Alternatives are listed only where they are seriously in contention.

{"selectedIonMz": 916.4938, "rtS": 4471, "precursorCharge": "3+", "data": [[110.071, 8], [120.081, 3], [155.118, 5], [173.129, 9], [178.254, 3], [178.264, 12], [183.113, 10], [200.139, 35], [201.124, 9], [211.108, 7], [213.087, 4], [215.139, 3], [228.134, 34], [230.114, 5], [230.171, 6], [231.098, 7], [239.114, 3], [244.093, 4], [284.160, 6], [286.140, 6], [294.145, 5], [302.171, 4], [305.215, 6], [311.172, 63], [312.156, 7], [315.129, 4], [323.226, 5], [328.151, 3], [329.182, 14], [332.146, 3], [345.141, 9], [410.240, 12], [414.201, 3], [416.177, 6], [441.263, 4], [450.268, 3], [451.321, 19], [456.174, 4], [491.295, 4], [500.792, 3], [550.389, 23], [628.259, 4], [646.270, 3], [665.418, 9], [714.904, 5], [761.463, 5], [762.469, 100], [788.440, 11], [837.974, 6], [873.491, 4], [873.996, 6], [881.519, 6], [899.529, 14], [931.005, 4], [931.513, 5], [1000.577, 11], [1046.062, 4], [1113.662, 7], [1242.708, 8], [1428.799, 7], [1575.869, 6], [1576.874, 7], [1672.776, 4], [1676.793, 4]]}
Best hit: NLTVTETQDAVFSVELTHPDVK(+304.21)
Confidence: 90%
Mods: a TMTpro tag on K22; Error: +8.9 ppm; Intensity explained: 89%; Backbone bonds with an ion: 15 of 21; Taxon: Mus musculus; Precursor neutral mass: 2746.460 Da
Ions assigned: 110.071 Imm-H | 120.081 Imm-F | 173.129 int TV-CO | 183.113 int TV-H2O | 200.139 a2 | 201.124 int TV | 211.108 b2-NH3 | 213.087 int PD | 215.139 int LT | 228.134 b2 | 230.114 int TQ | 231.098 int TE | 239.114 int TH | 244.093 int QD | 284.160 int TVT-H2O | 286.140 int DAV | 302.171 int TVT | 305.215 tag ion | 311.172 b3-H2O | 312.156 b3-NH3 | 315.129 int QDA | 329.182 b3 | 332.146 int TET | 345.141 int TQD | 410.240 b4-H2O | 414.201 int QDAV | 416.177 int TQDA | 441.263 y5-H2O++ | 450.268 y5++ | 451.321 y1 | 500.792 y6++ | 550.389 y2 | 665.418 y3 | 714.904 y10++ | 762.469 y4 | 788.440 y11++ | 837.974 y12++ | 873.491 y13++ | 873.996 y13++ 13C | 881.519 y5-H2O | 899.529 y5 | 931.005 y14++ | 931.513 y14++ 13C | 1000.577 y6 | 1113.662 y7 | 1242.708 y8 | 1428.799 y10 | 1575.869 y11 | 1576.874 y11 13C

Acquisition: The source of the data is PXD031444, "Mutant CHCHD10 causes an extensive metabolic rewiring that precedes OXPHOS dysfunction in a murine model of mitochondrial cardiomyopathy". Material from Mus musculus was analysed. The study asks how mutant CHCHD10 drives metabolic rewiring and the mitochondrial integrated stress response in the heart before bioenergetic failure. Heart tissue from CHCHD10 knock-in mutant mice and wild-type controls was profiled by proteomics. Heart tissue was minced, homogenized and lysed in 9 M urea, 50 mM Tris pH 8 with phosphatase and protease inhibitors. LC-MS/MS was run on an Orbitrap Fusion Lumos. The sample: material: heart. Digested with trypsin. For these measurements the instrument was Orbitrap Fusion Lumos and fragmentation was done by HCD.